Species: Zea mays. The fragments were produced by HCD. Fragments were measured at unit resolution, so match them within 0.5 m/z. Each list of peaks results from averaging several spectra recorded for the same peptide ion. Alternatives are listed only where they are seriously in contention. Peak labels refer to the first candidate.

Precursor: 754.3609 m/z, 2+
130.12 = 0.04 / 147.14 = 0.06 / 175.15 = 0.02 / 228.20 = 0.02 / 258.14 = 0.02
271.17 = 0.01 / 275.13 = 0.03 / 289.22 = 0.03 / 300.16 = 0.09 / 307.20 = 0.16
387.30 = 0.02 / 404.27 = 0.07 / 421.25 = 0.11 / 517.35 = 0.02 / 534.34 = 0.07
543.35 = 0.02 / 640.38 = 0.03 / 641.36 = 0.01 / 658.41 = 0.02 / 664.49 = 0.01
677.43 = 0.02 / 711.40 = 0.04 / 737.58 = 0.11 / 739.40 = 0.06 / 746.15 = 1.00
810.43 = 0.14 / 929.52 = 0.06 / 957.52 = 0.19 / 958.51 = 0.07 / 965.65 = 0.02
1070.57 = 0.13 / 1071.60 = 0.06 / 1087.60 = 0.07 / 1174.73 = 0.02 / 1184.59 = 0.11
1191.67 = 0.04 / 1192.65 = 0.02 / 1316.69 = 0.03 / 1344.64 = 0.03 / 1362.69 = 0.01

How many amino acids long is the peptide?
12 residues long.

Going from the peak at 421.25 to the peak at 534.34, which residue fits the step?
Taking the difference yields 113.09, in agreement with leucine or isoleucine (L/I), residue mass 113.08.

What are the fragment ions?
147.14: y1 +K, 307.20: y2 +C(+57.02), 421.25: y3 +N, 534.34: y4 +L, 1191.67: y10, 543.35: b4, 1087.60: b9, 130.12: y1-17, 404.27: y3-17, 517.35: y4-17, 300.16: b2-17, 640.38: b5-17, 739.40: b6-17, 810.43: b7-17, 957.52: b8-17, 1070.57: b9-17, 1184.59: b10-17, 1344.64: b11-17, 641.36: b5-17 iso1, 958.51: b8-17 iso1, 1071.60: b9-17 iso1, 1192.65: y10 iso1

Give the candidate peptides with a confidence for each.
C(+57.02)RPENVAFLNC(+57.02)K
Chance of being right: 99%

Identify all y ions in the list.
y1, y2, y3, y4 and y10.

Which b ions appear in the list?
b4 and b9.